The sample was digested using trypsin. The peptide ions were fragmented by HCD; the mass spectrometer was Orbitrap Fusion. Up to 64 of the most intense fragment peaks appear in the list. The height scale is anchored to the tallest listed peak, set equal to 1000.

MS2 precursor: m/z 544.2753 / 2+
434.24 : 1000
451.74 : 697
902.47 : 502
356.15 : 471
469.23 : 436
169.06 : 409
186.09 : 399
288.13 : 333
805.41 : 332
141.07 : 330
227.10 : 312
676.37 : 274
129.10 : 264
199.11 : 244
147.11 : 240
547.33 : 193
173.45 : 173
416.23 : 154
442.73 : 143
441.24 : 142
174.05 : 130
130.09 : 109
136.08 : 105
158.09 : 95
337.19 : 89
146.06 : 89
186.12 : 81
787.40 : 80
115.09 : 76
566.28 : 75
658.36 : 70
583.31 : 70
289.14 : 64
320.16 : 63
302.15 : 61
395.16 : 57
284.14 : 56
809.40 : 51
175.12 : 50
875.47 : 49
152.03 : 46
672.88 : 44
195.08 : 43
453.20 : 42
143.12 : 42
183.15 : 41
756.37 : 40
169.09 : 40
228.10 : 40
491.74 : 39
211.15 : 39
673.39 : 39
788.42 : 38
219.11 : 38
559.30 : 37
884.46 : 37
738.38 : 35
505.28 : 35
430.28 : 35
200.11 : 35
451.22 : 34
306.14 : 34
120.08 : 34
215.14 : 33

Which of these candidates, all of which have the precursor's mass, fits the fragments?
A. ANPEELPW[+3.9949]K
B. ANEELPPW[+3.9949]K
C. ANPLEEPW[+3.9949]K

Best fit: A
Matched fragment ions of the b and y series: 9 for A, 6 for B and 7 for C.

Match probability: 0.90
Annotated peaks:
129.10	y1-H2O
130.09	y1-NH3
147.11	y1
158.09	a2
169.06	b2-NH3
183.15	int LP-CO
186.09	b2
199.11	int PE-CO
211.15	int LP
227.10	int PE
288.13	int PW[+3.9949]
320.16	y2-NH3
337.19	y2
356.15	int PEE
395.16	b4-NH3
416.23	y3-H2O
434.24	y3
442.73	y7-H2O++
451.74	y7++
469.23	int PEEL
547.33	y4
566.28	int PEELP
658.36	y5-H2O
676.37	y5
787.40	y6-H2O
805.41	y6
884.46	y7-H2O
902.47	y7